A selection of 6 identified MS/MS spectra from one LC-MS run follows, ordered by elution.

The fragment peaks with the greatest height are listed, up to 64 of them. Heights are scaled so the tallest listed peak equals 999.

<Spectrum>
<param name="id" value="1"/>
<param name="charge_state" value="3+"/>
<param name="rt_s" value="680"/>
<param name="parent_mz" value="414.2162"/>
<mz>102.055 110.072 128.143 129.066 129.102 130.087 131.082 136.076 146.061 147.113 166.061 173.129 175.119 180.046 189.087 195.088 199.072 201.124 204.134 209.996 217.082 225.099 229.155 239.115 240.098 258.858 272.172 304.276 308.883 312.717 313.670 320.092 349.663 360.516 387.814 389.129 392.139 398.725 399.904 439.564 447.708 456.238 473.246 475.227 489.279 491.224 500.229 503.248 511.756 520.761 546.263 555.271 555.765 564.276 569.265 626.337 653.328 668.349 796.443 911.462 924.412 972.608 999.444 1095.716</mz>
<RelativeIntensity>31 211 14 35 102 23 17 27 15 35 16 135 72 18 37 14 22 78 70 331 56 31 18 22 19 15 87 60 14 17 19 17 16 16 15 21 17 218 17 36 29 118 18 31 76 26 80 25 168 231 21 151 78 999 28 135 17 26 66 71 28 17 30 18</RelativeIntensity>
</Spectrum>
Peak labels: {"147.113": "y1 +K", "204.134": "y2 +G", "489.279": "y4 +RE", "626.337": "y5 +H", "313.670": "y5(2+)", "796.443": "y7 +GL", "398.725": "y7(2+)", "911.462": "y8 +D", "456.238": "y8(2+)", "520.761": "y9(2+) +E", "564.276": "y10(2+) +S", "201.124": "b2 +LS", "129.102": "y1-H2O", "130.087": "y1-NH3", "511.756": "y9-H2O(2+)", "555.271": "y10-H2O(2+)", "555.765": "y10-NH3(2+)", "173.129": "a2", "189.087": "internal SE-CO", "199.072": "internal SE-H2O", "217.082": "internal SE", "389.129": "internal SEDG", "102.055": "imm E", "110.072": "imm H"}
Candidate peptides: {"LSEDGLHREGK": "99%"}

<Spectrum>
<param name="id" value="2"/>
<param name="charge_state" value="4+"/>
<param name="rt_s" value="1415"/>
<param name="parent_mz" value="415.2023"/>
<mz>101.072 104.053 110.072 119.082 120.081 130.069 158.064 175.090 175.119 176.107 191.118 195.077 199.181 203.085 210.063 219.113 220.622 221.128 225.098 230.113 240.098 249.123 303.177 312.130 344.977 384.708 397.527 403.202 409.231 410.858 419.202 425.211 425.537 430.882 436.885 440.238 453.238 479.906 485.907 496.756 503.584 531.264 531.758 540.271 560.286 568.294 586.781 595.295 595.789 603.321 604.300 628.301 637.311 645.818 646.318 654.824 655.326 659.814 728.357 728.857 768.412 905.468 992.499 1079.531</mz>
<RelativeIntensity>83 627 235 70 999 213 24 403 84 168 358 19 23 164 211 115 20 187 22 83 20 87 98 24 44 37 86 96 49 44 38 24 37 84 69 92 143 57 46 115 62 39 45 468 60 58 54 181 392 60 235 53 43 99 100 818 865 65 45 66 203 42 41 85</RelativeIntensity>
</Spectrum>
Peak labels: {"175.119": "y1 +R", "303.177": "y2 +Q", "440.238": "y3 +H", "220.622": "y3(2+)", "568.294": "y4 +Q", "655.326": "y5 +S", "219.113": "y5(3+)", "768.412": "y6 +L", "384.708": "y6(2+)", "905.468": "y7 +H", "453.238": "y7(2+)", "992.499": "y8 +S", "496.756": "y8(2+)", "1079.531": "y9 +S", "540.271": "y9(2+)", "604.300": "y10(2+) +Q", "403.202": "y10(3+)", "654.824": "y11(2+) +T", "436.885": "y11(3+)", "728.357": "y12(2+) +F", "485.907": "y12(3+)", "203.085": "b2 +MA", "637.311": "y5-H2O", "531.264": "y9-H2O(2+)", "531.758": "y9-NH3(2+)", "595.295": "y10-H2O(2+)", "595.789": "y10-NH3(2+)", "645.818": "y11-H2O(2+)", "175.090": "a2", "221.128": "internal FT-CO", "225.098": "internal SH", "230.113": "internal TQ", "249.123": "internal FT", "312.130": "internal SSH", "425.211": "internal SSHL", "101.072": "imm Q", "104.053": "imm M", "110.072": "imm H", "120.081": "imm F", "646.318": "y11-H2O(2+) 13C", "728.857": "y12(2+) 13C"}
Candidate peptides: {"MAFTQSSHLSQHQR": "99%"}

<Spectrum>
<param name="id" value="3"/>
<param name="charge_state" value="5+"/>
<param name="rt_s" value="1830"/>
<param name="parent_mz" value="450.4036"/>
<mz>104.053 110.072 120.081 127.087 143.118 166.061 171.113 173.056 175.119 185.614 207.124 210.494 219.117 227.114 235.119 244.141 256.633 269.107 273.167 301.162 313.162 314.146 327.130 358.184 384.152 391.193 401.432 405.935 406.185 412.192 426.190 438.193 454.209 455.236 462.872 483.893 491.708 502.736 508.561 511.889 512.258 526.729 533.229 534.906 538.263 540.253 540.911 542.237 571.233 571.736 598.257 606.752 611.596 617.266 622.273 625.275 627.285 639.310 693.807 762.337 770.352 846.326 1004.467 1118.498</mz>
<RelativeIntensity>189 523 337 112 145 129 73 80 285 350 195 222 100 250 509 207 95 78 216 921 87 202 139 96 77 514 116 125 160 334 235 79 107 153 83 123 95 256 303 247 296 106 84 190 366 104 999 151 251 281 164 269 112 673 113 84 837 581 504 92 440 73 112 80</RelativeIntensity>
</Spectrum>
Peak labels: {"175.119": "y1 +R", "391.193": "y3 +SE", "538.263": "y4 +F", "639.310": "y5 +T", "770.352": "y6 +M", "454.209": "y7(2+) +H", "1004.467": "y8 +P", "502.736": "y8(2+)", "1118.498": "y9 +N", "625.275": "y10(2+) +M", "693.807": "y11(2+) +H", "462.872": "y11(3+)", "762.337": "y12(2+) +H", "508.561": "y12(3+)", "540.911": "y13(3+) +P", "598.257": "y15(3+) +GD", "617.266": "y16(3+) +G", "244.141": "b2 +SR", "301.162": "b3 +G", "455.236": "b5 +PG", "512.258": "b6 +G", "256.633": "b6(2+)", "627.285": "b7 +D", "314.146": "b7(2+)", "622.273": "b12(2+)", "227.114": "b2-NH3", "219.117": "b5-H2O(2+)", "273.167": "a3", "173.056": "internal GD", "207.124": "internal PH-CO", "235.119": "internal PH", "269.107": "internal HM", "327.130": "internal PGGD", "104.053": "imm M", "110.072": "imm H", "120.081": "imm F"}
Candidate peptides: {"SRGPGGDPHHMNPHMTFSER selected as M+1": "90%"}

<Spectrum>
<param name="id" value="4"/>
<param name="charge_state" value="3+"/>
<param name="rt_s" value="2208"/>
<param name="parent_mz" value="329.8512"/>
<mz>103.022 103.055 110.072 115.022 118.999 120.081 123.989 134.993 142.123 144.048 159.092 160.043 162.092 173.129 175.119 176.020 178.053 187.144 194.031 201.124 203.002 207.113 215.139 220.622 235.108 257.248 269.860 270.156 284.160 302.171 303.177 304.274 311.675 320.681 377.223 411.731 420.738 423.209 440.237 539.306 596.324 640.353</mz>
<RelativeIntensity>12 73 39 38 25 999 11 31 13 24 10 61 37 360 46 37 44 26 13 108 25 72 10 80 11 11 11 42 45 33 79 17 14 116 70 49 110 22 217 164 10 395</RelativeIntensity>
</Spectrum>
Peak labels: {"175.119": "y1 +R", "303.177": "y2 +Q", "440.237": "y3 +H", "220.622": "y3(2+)", "539.306": "y4 +V", "270.156": "y4(2+)", "640.353": "y5 +T", "320.681": "y5(2+)", "377.223": "y6(2+) +L", "420.738": "y7(2+) +S", "235.108": "b2 +FS", "423.209": "y3-NH3", "311.675": "y5-H2O(2+)", "411.731": "y7-H2O(2+)", "207.113": "a2", "173.129": "internal SL-CO", "187.144": "internal LT-CO", "201.124": "internal SL", "215.139": "internal LT", "284.160": "internal SLT-H2O", "302.171": "internal SLT", "110.072": "imm H", "120.081": "imm F"}
Candidate peptides: {"FSLTVHQR": "85%", "AYLTVHQR": "10%"}

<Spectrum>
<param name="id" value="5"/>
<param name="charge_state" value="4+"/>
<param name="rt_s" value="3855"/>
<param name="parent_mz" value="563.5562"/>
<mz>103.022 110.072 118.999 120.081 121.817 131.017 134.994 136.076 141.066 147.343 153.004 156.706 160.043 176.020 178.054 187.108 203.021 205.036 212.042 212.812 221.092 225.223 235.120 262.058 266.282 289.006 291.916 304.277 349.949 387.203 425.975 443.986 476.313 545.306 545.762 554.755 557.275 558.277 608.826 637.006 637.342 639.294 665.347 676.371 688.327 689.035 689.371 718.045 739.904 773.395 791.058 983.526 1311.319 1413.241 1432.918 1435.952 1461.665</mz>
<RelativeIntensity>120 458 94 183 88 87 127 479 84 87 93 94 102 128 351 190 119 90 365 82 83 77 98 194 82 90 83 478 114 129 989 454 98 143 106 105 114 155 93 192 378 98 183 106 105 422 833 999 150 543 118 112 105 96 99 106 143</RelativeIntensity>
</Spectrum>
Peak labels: {"545.306": "y5", "773.395": "y7 +PM", "387.203": "y7(2+)", "983.526": "y9 +PL", "637.006": "y17(3+)", "689.035": "y19(3+) +GV", "718.045": "y20(3+) +S", "187.108": "b2 +VS", "739.904": "b14(2+)", "110.072": "imm H", "120.081": "imm F", "637.342": "y17(3+) 13C", "689.371": "y19(3+) 13C"}
Candidate peptides: {"VSGVFPRPHGPHPLPMTATPR": "90%"}

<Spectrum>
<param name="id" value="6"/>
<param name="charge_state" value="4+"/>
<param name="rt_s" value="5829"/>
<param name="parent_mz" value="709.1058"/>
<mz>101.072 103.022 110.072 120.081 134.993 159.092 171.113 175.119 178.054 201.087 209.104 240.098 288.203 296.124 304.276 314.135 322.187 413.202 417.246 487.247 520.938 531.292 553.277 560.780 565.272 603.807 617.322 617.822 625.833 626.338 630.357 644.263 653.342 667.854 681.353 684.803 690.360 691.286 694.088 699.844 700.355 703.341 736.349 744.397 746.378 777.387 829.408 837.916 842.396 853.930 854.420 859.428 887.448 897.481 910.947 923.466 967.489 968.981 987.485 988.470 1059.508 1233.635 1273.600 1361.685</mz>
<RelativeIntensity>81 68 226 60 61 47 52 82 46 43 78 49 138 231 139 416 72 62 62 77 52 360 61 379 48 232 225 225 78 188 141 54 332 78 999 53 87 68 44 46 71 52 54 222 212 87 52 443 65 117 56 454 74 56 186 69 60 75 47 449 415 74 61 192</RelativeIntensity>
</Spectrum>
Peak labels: {"175.119": "y1 +R", "288.203": "y2 +L", "417.246": "y3 +E", "531.292": "y4 +N", "630.357": "y5 +V", "744.397": "y6 +N", "859.428": "y7 +D", "988.470": "y8 +E", "1059.508": "y9 +A", "1273.600": "y11 +DV", "736.349": "y13(2+) +PT", "209.104": "b2 +AH", "322.187": "b3 +I", "565.272": "b5 +QD", "487.247": "b9(2+)", "560.780": "b10(2+) +F", "1233.635": "b11 +L", "617.322": "b11(2+)", "1361.685": "b12 +Q", "681.353": "b12(2+)", "837.916": "b15(2+) +PTD", "887.448": "b16(2+) +V", "987.485": "b18(2+) +AE", "842.396": "y7-NH3", "829.408": "b15-NH3(2+)", "171.113": "internal VA", "201.087": "internal AE", "296.124": "internal PTD-H2O", "314.135": "internal PTD", "413.202": "internal PTDV", "101.072": "imm Q", "110.072": "imm H", "120.081": "imm F", "617.822": "b11(2+) 13C"}
Candidate peptides: {"AHIQDVHTAFLQPTDVAEDNVNELR selected as M+1": "90%"}

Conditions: Sample: Homo sapiens. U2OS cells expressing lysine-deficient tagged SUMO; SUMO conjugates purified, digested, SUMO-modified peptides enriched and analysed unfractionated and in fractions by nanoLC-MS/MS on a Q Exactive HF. Conditions of this sample: strain: U2OS; material: cells; method: Q Exactive HF. Digestion: trypsin. MS/MS fragmentation: HCD.